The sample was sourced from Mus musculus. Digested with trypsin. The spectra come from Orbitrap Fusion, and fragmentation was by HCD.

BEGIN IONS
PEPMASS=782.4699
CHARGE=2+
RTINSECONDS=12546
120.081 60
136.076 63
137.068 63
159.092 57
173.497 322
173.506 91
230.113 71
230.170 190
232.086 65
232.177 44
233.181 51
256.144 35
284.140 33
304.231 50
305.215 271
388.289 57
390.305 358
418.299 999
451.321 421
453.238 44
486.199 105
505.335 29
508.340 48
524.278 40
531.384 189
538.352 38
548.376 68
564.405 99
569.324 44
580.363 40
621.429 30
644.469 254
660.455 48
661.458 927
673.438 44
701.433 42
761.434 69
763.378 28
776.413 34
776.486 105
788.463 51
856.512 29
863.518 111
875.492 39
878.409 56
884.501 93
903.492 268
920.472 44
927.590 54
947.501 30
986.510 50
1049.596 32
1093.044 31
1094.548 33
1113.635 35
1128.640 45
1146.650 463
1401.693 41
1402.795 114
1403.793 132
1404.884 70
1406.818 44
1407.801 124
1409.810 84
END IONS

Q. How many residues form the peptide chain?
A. The peptide is 8 residues long.

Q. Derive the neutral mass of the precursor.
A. 1562.925 Da, from (m/z − 1.00728) × 2.

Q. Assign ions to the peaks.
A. 451.32 -> y1+ +K(+304.21), 564.41 -> y2+ +L, 661.46 -> y3+ +P, 776.49 -> y4+ +D, 863.52 -> y5+ +S, 1049.60 -> y6+ +W, 1146.65 -> y7+ +P, 418.30 -> b1+ +(+304.21)-L, 701.43 -> b3+ +PW, 788.46 -> b4+ +S, 903.49 -> b5+ +D, 1113.64 -> b7+ +PL, 1128.64 -> y7-H2O+, 390.31 -> a1+, 673.44 -> a3+, 875.49 -> a5+, 256.14 -> internal PW-CO, 284.14 -> internal PW, 486.20 -> internal PWSD, 159.09 -> immonium W, 305.22 -> tag ion

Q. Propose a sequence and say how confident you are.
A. (+304.21)-LPWSDPLK(+304.21)
How sure: 99%
Other possibilities: none

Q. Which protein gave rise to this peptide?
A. tRNA (guanine(6)-N(2))-methyltransferase THUMP3 (Thumpd3, P97770), residues 126 to 133.